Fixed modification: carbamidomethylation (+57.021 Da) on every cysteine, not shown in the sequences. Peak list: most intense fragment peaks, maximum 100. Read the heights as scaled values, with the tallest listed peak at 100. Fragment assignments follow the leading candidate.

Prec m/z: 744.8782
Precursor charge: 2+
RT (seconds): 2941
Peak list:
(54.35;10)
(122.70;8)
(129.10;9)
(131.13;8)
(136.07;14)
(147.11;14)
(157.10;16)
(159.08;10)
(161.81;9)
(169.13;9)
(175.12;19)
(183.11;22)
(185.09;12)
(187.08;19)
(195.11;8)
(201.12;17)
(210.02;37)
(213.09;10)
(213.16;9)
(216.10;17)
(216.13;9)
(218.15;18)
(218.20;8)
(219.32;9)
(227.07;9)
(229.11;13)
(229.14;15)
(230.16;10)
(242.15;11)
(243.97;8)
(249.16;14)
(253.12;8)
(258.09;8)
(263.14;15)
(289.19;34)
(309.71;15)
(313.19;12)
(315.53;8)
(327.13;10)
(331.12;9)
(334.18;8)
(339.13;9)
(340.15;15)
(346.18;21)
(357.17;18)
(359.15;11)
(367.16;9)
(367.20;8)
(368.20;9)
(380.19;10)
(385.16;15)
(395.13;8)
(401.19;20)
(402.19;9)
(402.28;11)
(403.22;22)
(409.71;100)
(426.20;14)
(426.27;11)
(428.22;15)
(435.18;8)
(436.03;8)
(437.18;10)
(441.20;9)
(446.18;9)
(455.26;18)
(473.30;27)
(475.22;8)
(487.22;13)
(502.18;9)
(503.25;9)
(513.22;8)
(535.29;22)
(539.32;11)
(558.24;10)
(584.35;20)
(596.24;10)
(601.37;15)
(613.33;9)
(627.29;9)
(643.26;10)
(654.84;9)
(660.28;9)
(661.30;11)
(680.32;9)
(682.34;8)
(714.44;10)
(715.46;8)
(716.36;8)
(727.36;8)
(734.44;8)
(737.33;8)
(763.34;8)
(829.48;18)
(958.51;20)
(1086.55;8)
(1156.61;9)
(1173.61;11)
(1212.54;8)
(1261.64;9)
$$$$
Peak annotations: 147.11: y1+ +K; 218.15: y2+ +A; 289.19: y3+ +A; 402.28: y4+ +L; 473.30: y5+ +A; 601.37: y6+ +Q; 714.44: y7+ +L; 829.48: y8+ +D; 958.51: y9+ +E; 1173.61: y11+ +SQ; 660.28: b6+; 129.10: y1-H2O+; 584.35: y6-NH3+; 535.29: y10-NH3++; 1156.61: y11-NH3+; 513.22: b5-H2O+; 643.26: b6-NH3+; 201.12: a2+; 313.19: internal-LQA; 357.17: internal-DLQ; 426.27: internal-LQAL
ID: IDSSQEDLQALAAK (confidence 0.98)
Theoretical neutral mass: 1487.7468 Da; Precursor error: -3.3 ppm; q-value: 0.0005; Protein match: Uncharacterized protein (CHLRE_09g392800v5, A0A2K3DDD5); Position in protein: 92-105; Organism: Chlamydomonas reinhardtii; Residues whose order the peaks leave open: I1-S3, S4-Q5

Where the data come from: Species: Chlamydomonas reinhardtii. Sample details: strain: CC-503 cw92 mt+; material: cells; extract: nuclear proteins; medium: TAP medium; time: 24 h. Digestion of the proteins employed trypsin. Run on maXis.